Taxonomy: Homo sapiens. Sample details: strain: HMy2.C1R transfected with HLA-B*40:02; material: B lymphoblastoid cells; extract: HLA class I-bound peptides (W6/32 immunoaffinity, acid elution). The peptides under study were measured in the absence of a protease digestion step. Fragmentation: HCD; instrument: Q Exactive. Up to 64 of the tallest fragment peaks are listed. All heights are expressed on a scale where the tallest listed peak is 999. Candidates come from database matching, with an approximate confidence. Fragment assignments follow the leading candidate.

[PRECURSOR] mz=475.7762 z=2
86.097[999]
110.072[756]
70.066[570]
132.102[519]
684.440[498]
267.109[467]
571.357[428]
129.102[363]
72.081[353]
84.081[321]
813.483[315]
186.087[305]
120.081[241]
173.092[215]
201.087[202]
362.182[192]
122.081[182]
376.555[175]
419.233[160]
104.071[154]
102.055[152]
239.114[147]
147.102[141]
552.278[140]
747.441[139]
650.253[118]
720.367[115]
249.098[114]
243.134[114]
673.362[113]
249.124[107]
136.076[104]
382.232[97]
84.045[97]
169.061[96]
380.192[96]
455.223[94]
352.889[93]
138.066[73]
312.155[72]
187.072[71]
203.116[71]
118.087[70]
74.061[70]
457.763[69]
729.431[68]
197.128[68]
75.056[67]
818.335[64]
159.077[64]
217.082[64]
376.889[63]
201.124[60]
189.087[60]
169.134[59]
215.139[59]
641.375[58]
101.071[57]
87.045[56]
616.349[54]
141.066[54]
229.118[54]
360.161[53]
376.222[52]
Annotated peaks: 132.102 (y1) | 571.357 (y5) | 684.440 (y6) | 813.483 (y7) | 267.109 (b2) | 380.192 (b3) | 201.124 (y2-H2O) | 249.098 (b2-H2O) | 362.182 (b3-H2O) | 239.114 (a2) | 169.134 (internal PV-CO) | 197.128 (internal PV) | 215.139 (internal EL-CO) | 243.134 (internal EL) | 70.066 (immonium P) | 72.081 (immonium V) | 84.045 (immonium E-H2O) | 86.097 (immonium L/I) | 102.055 (immonium E) | 110.072 (immonium H)
Possible sequences: {"HELPVRSI": "very high"}
Theoretical neutral mass: 949.5345 Da
Intensity explained: 55%
Backbone bonds with an ion: 4 of 7
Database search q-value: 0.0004
From protein: HAUS augmin-like complex subunit 8 (HAUS8, Q9BT25)
Location: 245-252
Taxon: Homo sapiens
Neutral mass: 949.538 Da